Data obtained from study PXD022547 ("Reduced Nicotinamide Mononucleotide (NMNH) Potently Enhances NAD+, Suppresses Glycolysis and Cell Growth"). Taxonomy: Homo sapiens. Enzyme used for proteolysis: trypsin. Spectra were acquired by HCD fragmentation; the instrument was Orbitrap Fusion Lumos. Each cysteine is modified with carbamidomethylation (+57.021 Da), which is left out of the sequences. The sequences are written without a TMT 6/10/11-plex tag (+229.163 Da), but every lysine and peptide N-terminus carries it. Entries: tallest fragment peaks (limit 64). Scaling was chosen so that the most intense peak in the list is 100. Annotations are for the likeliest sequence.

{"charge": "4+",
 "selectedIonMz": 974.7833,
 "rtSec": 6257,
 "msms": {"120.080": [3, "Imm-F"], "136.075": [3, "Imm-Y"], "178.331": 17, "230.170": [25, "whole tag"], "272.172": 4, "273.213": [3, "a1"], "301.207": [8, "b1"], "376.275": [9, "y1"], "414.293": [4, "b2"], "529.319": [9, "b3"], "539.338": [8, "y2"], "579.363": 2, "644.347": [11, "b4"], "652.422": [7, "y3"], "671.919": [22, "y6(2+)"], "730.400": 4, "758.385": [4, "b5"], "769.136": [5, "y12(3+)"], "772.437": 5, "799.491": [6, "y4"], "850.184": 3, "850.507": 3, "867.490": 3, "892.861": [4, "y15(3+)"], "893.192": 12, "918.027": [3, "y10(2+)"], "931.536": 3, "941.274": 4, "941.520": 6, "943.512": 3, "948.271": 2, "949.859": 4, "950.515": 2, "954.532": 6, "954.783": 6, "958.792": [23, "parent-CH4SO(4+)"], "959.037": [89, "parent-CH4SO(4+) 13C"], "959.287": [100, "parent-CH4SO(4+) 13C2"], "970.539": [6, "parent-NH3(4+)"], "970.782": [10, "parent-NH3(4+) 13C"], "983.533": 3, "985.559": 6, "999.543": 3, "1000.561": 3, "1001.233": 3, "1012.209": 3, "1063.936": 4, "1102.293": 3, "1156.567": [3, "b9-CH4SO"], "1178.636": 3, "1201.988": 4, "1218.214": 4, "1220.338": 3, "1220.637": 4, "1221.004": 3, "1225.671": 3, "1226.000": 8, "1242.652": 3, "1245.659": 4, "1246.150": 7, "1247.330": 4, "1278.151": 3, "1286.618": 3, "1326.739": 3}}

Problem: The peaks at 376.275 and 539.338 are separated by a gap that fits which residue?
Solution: That is a gap of 163.063, so it matches tyrosine (Y) (residue mass 163.063).

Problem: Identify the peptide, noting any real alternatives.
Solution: AIDDNM(+15.99)SLDEIEKLTYIDKWFLYK - high, 99%

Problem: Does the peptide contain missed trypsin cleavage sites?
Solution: Missed after K13 and K19; count 2.